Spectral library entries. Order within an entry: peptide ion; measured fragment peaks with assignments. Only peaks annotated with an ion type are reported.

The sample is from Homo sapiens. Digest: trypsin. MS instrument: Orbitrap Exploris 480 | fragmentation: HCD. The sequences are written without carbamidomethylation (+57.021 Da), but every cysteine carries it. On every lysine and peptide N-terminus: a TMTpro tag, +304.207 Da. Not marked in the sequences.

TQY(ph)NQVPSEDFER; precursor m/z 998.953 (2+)
175.1186 79 y1
305.2140 18 cleaved tag
406.2617 36 b1
429.1611 24 int. PSED
451.2292 92 y3
534.3206 28 b2
566.2565 23 y4
777.3505 18 b3
879.3827 100 y7
891.3914 12 b4
978.4510 17 y8
990.4468 91 precursor-NH3^2
1019.4507 42 b5
1090.5233 15 a6
1106.5109 15 y9
1118.5189 30 b6
Certainty: high

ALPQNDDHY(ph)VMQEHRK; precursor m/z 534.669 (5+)
101.0705 6 Q immonium
110.0708 13 H immonium
216.0411 14 Y(ph) immonium
305.2131 18 cleaved tag
348.2552 24 a1
372.7412 14 y3^2
376.2499 100 b1
461.3388 9 a2
489.3324 71 b2
501.2921 16 y5^2
537.9290 7 y9^3
538.2621 9 y9^3 iso1
566.8129 15 y6^2
570.2134 6 int. PQNDD
576.2723 10 y10^3
576.6052 13 y10^3 iso1
616.3452 14 y7^2
652.6277 24 y12^3
727.6638 18 y14^3
737.8608 8 y8^2
738.3609 8 y8^2 iso1
806.3909 10 y9^2
863.9040 8 y10^2
Certainty: high